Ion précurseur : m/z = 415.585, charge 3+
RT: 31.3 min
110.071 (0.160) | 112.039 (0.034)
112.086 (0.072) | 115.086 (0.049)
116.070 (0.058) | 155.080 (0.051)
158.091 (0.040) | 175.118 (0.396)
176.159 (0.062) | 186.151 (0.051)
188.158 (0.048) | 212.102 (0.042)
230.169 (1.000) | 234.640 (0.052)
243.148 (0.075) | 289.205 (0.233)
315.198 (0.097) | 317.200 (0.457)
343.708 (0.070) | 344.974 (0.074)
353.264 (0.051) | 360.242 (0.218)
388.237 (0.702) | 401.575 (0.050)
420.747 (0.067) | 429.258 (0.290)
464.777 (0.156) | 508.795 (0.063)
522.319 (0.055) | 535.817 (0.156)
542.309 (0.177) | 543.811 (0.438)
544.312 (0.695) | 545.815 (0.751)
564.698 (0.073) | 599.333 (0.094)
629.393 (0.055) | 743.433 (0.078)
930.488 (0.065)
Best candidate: (+229.16)-SAPGGGGK(+229.16)R
Confidence: firm, 98%
Elemental formula: C47[13C]8H95N15[15N]2O15
Calculated monoisotopic mass: 1243.7403 Da
Intensity explained: 61%
Bonds covered: 5 of 8
Measured neutral mass: 1243.733 Da
Order taken from the database: P3-G4, G6-K8
What each peak is:
110.071 (0.160) [?] | 112.039 (0.034) [?]
112.086 (0.072) [R-NH3 immonium] | 115.086 (0.049) [?]
116.070 (0.058) [?] | 155.080 (0.051) [internal-PG]
158.091 (0.040) [y1-NH3] | 175.118 (0.396) [y1]
176.159 (0.062) [?] | 186.151 (0.051) [?]
188.158 (0.048) [?] | 212.102 (0.042) [internal-PGG]
230.169 (1.000) [tag ion] | 234.640 (0.052) [?]
243.148 (0.075) [?] | 289.205 (0.233) [a1]
315.198 (0.097) [y4-NH3++] | 317.200 (0.457) [b1]
343.708 (0.070) [y5-NH3++] | 344.974 (0.074) [?]
353.264 (0.051) [?] | 360.242 (0.218) [a2]
388.237 (0.702) [b2] | 401.575 (0.050) [?]
420.747 (0.067) [y7-NH3++] | 429.258 (0.290) [y7++]
464.777 (0.156) [y8++] | 508.795 (0.063) [?]
522.319 (0.055) [?] | 535.817 (0.156) [b8++]
542.309 (0.177) [b4] | 543.811 (0.438) [?]
544.312 (0.695) [?] | 545.815 (0.751) [?]
564.698 (0.073) [?] | 599.333 (0.094) [b5]
629.393 (0.055) [y4-NH3] | 743.433 (0.078) [y6-NH3]
930.488 (0.065) [?]

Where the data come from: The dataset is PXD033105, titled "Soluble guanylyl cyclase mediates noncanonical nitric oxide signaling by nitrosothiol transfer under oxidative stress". Organisms in this study: Mus musculus and Rattus norvegicus. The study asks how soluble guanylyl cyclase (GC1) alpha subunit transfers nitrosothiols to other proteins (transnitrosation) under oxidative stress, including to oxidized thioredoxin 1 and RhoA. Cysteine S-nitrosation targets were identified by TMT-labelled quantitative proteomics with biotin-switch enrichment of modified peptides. Peptides were generated by digestion with trypsin. Instrument used: Q Exactive HF.